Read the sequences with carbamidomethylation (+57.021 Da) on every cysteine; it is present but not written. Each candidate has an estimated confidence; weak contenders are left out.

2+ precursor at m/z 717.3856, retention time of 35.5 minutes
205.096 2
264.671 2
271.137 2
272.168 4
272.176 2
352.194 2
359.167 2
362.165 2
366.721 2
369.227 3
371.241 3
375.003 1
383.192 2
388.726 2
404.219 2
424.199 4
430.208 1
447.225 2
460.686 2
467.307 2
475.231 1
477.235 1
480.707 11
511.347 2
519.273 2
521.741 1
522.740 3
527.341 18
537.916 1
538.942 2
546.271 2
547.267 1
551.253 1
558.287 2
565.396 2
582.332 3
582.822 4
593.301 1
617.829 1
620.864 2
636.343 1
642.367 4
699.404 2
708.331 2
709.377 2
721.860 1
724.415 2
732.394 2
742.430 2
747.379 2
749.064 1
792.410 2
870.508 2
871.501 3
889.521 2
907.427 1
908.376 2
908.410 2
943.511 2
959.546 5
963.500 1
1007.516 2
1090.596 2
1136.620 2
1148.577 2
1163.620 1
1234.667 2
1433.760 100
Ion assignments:
* 272.168 = y2+
* 527.341 = y4+
* 642.367 = y5+
* 959.546 = y8+
* 1163.620 = y10+
* 1234.667 = y11+
* 617.829 = y11++
* 271.137 = b4+
* 475.231 = b6+
* 546.271 = b7+
* 792.410 = b9+
* 907.427 = b10+
* 724.415 = y6-NH3+
* 870.508 = y7-H2O+
* 1433.760 = precursor+
Putative IDs: {"AGAAGFAFVDVRPR": "99%"}
Error: -0.6 ppm | Backbone bonds with an ion: 7 of 13 | Protein's organism: Caulobacter vibrioides | Observed mass: 1432.757 Da | Peptide ends: one end was not made by the enzyme

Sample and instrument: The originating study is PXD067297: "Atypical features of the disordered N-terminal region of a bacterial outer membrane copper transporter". The sample was taken from Caulobacter vibrioides NA1000. Periplasmic/OM extraction with Zwittergent, FASP digestion with trypsin or trypsin/Glu-C, nanoElute C18 column, timsTOF Pro PASEF, Mascot search. Proteins were subjected to digestion with trypsin. Spectrometer: timsTOF Pro.